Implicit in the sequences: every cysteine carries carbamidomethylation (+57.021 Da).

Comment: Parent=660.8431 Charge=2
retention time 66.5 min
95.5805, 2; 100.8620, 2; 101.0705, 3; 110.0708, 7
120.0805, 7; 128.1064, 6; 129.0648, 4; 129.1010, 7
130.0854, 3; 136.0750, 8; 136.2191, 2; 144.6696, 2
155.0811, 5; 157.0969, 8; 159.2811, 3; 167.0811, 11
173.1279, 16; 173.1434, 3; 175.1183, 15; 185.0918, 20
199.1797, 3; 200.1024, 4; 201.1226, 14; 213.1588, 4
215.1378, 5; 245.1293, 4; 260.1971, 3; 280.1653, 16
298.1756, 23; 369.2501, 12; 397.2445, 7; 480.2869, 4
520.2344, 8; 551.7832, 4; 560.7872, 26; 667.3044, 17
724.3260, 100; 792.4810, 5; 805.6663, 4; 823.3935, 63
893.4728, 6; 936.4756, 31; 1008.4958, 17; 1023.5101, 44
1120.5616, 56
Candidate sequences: {"VTPSLVGFTEDR": 0.99}
Formula: C58H93N15O20
Monoisotopic mass: 1319.6721 Da
Mass error: -0.4 ppm
Share of listed intensity explained: 81%
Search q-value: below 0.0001
Annotation:
m/z 724.3260: y6
m/z 823.3935: y7
m/z 1120.5616: y10
m/z 1023.5101: y9
m/z 936.4756: y8
m/z 560.7872: y10^2
m/z 298.1756: b3
m/z 185.0918: internal PS
m/z 667.3044: y5
m/z 173.1279: a2
m/z 280.1653: b3-H2O
m/z 175.1183: y1
m/z 201.1226: b2
m/z 167.0811: internal PS-H2O
m/z 520.2344: y4
m/z 157.0969: internal VG
m/z 397.2445: internal PSLV
m/z 120.0805: imm(F)
m/z 129.1010: internal VG-CO
m/z 551.7832: y10-H2O^2
m/z 213.1588: internal LV

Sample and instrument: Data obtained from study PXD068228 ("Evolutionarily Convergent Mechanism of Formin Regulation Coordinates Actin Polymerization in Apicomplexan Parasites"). Species sampled: Toxoplasma gondii ME49. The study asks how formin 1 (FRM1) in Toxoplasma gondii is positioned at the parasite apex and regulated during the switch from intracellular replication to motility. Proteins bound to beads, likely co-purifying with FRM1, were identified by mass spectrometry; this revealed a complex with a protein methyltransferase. Recorded for this sample: strain: ME49; extract: in-gel tryptic digest. Enzyme: trypsin. MS used: Orbitrap Eclipse.